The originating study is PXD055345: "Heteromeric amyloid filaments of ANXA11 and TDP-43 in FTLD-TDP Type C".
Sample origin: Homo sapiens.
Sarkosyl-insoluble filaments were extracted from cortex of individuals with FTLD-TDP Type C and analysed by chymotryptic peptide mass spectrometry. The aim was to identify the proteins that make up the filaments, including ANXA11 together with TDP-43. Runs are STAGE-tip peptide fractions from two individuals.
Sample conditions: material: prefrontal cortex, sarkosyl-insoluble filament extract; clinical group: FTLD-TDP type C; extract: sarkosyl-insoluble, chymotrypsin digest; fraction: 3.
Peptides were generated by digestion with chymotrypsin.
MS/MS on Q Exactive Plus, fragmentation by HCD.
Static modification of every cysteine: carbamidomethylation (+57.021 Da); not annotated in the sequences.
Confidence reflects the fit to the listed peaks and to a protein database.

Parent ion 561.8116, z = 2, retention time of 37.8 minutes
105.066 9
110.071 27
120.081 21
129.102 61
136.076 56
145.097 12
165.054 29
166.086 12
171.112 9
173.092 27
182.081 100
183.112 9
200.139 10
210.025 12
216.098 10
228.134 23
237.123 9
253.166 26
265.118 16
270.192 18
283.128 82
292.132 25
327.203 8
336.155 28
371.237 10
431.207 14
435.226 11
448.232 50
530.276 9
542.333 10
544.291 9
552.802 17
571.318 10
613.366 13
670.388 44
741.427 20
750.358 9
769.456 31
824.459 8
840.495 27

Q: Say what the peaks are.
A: 182.081: y1 +Y, 283.128: y2 +T, 228.134: b2 +LN, 571.318: b6, 670.388: b7 +V, 769.456: b8 +V, 840.495: b9 +A, 265.118: y2-H2O, 336.155: y3-H2O, 435.226: y4-H2O, 200.139: a2, 552.802: p-H2O²⁺, 145.097: internal AT-CO, 171.112: internal AV, 173.092: internal AT, 327.203: internal GAVV, 136.076: Imm-Y

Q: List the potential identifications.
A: {"LNSKGAVVATY": "99%"}